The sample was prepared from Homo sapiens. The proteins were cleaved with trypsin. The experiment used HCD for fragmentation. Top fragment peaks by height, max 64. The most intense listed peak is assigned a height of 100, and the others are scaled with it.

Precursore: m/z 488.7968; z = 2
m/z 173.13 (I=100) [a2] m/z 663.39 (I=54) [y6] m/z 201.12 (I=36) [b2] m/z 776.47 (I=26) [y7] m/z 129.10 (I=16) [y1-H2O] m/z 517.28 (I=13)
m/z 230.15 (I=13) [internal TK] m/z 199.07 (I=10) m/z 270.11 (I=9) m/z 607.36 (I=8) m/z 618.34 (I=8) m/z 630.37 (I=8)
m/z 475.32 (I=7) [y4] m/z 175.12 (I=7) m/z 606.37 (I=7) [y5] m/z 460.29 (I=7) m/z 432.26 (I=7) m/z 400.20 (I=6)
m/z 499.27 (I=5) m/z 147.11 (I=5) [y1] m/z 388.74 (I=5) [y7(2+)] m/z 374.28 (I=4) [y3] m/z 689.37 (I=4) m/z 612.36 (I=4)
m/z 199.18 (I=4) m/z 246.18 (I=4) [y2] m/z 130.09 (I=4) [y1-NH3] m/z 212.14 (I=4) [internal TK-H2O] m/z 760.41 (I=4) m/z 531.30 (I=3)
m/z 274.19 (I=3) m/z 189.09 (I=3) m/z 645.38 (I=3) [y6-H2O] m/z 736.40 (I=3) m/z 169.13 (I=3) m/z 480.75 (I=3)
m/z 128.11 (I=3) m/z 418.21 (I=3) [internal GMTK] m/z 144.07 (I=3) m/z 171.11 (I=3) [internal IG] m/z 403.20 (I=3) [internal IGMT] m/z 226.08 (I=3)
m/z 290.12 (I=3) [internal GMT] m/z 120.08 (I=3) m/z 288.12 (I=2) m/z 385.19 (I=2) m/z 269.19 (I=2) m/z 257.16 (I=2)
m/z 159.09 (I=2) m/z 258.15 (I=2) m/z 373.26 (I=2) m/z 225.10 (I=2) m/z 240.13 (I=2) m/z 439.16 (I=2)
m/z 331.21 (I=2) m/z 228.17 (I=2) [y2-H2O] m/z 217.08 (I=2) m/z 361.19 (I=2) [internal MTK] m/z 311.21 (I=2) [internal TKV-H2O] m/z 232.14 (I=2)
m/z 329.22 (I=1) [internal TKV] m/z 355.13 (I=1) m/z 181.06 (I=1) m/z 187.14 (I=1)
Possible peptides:
* SLIGMTKVK - 0.99
Chemical formula: C43H81N11O12S; Calculated monoisotopic mass: 975.5787 Da; Bonds covered: 7 of 8; Protein match: Sorting nexin-1 (SNX1, Q13596); Species: Homo sapiens; Neutral mass: 975.579 Da